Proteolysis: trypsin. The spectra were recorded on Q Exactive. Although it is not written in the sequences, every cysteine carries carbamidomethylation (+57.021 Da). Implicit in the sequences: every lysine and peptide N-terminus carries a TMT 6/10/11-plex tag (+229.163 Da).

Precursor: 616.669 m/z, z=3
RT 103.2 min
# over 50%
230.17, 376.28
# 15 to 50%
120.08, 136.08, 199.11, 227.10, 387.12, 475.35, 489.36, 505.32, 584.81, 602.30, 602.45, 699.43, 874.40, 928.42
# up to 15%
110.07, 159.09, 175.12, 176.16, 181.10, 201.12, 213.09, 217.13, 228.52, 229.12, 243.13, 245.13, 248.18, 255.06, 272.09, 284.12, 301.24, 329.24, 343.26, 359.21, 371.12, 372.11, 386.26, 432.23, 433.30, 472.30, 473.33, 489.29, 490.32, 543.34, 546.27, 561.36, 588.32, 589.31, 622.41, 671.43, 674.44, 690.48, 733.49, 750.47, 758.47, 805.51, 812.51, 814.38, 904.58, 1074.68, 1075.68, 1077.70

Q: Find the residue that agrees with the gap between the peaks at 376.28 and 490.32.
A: Subtraction gives 114.04, which matches the residue mass of asparagine (N) (114.04).

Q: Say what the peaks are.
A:
imm. F: 120.08
intact tag: 230.17
b1+: 359.21
y1+: 376.28
y2+: 490.32
y3+: 561.36
b3+: 602.30
y4+: 674.44
b5+: 814.38
b6+: 928.42

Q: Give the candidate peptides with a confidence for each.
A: EQDPDNVFLANK, high